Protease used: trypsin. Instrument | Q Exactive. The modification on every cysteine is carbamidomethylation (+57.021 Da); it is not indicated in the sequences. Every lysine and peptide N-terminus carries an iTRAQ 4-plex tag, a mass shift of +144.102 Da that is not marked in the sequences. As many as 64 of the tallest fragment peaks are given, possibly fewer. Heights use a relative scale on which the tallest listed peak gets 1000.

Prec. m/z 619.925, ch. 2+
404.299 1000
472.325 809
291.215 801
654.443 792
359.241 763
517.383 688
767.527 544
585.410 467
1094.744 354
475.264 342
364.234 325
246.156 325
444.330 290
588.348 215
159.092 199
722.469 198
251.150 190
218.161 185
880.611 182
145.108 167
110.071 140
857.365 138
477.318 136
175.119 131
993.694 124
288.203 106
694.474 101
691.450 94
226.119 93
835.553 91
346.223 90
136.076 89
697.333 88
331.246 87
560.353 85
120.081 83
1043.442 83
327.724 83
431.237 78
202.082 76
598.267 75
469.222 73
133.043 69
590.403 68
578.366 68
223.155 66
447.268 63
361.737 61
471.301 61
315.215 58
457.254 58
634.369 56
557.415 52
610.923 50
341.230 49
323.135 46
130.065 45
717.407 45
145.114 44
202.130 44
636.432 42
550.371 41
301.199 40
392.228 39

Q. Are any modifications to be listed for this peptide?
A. No, there is none to report.

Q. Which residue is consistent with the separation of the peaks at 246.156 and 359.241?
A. Between the peaks lies a gap of 113.085, matching leucine or isoleucine (L/I), for which the residue mass is 113.084.

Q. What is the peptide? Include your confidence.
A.
  TLILHLLK 99%

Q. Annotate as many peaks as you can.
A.
y1 291.22
y2 404.30
y3 517.38
y4 654.44
y4++ 327.72
y5 767.53
y6 880.61
y7 993.69
b1 246.16
b2 359.24
b3 472.33
b4 585.41
b5 722.47
b5++ 361.74
b6 835.55
y4-H2O 636.43
b2-H2O 341.23
a1 218.16
a2 331.25
a3 444.33
a4 557.42
a5 694.47
p-H2O++ 610.92
int LH-CO 223.16
int LH 251.15
int ILH 364.23
int LILH 477.32
H immonium 110.07
whole tag 145.11

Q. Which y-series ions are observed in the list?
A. y1, y2, y3, y4, y5, y6 and y7.

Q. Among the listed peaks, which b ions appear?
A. b1, b2, b3, b4, b5 and b6.